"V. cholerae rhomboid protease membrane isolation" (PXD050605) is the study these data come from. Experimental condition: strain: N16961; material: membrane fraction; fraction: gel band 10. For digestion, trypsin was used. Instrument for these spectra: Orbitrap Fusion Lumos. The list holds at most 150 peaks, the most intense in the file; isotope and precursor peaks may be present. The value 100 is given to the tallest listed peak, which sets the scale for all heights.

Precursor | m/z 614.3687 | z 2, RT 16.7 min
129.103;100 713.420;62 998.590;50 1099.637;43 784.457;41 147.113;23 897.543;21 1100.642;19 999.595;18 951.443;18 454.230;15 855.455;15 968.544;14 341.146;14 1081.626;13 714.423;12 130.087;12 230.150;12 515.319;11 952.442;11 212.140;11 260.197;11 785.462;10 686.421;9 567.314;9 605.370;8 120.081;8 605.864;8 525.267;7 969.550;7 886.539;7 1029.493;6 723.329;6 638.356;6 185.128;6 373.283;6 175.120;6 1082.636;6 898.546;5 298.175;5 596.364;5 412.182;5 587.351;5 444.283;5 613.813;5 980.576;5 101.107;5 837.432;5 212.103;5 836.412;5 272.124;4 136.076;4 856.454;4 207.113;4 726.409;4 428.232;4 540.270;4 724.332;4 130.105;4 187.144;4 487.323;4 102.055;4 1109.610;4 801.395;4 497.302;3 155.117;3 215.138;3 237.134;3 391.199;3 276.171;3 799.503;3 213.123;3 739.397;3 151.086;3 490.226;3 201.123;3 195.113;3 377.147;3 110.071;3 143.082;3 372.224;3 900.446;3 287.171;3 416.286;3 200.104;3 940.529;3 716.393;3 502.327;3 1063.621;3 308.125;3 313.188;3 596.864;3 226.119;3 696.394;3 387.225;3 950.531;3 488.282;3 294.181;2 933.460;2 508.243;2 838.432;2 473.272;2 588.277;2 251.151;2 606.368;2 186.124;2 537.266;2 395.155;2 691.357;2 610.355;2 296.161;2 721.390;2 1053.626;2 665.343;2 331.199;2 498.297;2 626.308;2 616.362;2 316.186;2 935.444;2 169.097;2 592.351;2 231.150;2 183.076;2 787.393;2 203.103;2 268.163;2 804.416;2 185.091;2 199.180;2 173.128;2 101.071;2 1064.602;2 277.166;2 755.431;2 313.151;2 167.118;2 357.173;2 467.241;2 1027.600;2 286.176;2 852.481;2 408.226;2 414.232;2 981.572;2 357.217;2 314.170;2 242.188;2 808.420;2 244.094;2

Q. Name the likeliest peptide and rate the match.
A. KTTLAPNELIK - very strong

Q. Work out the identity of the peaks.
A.
y1 +K: 147.113
y2 +I: 260.197
y3 +L: 373.283
y4 +E: 502.327
y5 +N: 616.362
y6 +P: 713.420
y6^2: 357.217
y7 +A: 784.457
y8 +L: 897.543
y9 +T: 998.590
y10 +T: 1099.637
b2 +KT: 230.150
b3 +T: 331.199
b4 +L: 444.283
b5 +A: 515.319
b7 +PN: 726.409
b8 +E: 855.455
b8^2: 428.232
b9 +L: 968.544
b10 +I: 1081.626
y1-H2O: 129.103
y1-NH3: 130.087
y2-H2O: 242.188
y6-NH3: 696.394
y9-H2O: 980.576
b2-H2O: 212.140
b2-NH3: 213.123
b3-H2O: 313.188
b3-NH3: 314.170
b5-NH3: 498.297
b6-NH3^2: 298.175
b9-H2O: 950.531
b10-H2O: 1063.621
b10-NH3: 1064.602
a1: 101.107
a4: 416.286
a5: 487.323
a10: 1053.626
parent-H2O^2: 605.370
int. AP: 169.097
int. TT-H2O: 185.091
int. LA: 185.128
int. TL-CO: 187.144
int. TT: 203.103
int. PN: 212.103
int. TL: 215.138
int. NE: 244.094
int. TLA-H2O: 268.163
int. TLA: 286.176
int. TTL: 316.186
int. PNE: 341.146
int. TTLA: 387.225
int. APNE: 412.182
int. PNEL: 454.230
int. PNELI: 567.314
imm. E: 102.055
y1-H2O 13C: 130.105
y6 13C: 714.423
y7 13C: 785.462
b8 13C: 856.454
y8 13C: 898.546
b9 13C: 969.550
y9-H2O 13C: 981.572
y9 13C: 999.595
b10 13C: 1082.636
y10 13C: 1100.642

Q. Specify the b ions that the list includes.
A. b2, b3, b4, b5, b7, b8, b9 and b10.

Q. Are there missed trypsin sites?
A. The sequence shows 1: after K1.

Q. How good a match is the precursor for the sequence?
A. The calculated m/z equals 614.3690; accordingly, the error equals -0.5 ppm.